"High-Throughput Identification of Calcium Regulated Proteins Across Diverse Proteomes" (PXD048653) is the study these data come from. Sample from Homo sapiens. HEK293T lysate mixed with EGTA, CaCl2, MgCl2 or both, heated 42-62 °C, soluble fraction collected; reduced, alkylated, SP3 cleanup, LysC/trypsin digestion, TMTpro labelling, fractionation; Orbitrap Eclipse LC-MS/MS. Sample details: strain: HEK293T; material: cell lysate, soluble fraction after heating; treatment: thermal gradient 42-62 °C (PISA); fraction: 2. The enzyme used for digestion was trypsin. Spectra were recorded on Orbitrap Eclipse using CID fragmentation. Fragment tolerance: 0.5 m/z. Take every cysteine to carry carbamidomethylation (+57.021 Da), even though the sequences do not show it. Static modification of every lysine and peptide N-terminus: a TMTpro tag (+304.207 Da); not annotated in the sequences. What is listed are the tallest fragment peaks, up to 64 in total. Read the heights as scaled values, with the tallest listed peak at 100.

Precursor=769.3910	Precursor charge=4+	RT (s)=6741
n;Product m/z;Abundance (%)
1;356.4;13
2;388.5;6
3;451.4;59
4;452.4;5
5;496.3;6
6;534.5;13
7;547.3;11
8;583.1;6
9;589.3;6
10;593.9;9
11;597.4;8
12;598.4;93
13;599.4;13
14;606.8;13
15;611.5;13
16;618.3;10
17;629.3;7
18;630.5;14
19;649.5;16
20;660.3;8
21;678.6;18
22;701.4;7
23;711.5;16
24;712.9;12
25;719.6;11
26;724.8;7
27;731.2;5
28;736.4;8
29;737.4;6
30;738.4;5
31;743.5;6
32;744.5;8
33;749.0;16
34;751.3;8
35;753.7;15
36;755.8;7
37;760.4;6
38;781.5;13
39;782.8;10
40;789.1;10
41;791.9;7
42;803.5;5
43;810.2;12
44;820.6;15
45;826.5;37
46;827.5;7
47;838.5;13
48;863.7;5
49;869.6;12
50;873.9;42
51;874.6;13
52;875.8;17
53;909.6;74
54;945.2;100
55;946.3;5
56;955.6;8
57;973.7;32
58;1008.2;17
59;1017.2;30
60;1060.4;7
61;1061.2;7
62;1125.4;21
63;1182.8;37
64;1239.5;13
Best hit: LLTEMVMSHSQGGAAAGSSEDLM[Oxidation]K
Reliability: secure
Modifications: oxidation on M23
Formula: C116[13C]14H218N30[15N]4O44S3
Monoisotopic mass: 3073.5379 Da
Mass error: -1.0 ppm
Intensity explained: 64%
Backbone bonds with an ion: 13 of 23
Protein match: ADP-ribosylation factor-binding protein GGA1 (GGA1, Q9UJY5)
Position in protein: 227-250
Observed mass: 3073.535 Da
Residues the ladder does not order: L1-Q11
Fragment ions: 945.2 = b16++; 598.4 = y2; 909.6 = b15++; 451.4 = y1; 873.9 = b14++; 1182.8 = b21++; 826.5 = y4; 973.7 = b17++; 1017.2 = b18++; 1125.4 = b20++; 1008.2 = b18-H2O++; 711.5 = y3; 1239.5 = b22++; 838.5 = b13++; 781.5 = b11++; 356.4 = y3++; 599.4 = y2 isotope; 810.2 = b12++; 593.9 = y8++; 955.6 = y5; 827.5 = y4 isotope; 629.3 = y9++; 743.5 = b4-H2O; 452.4 = y1 isotope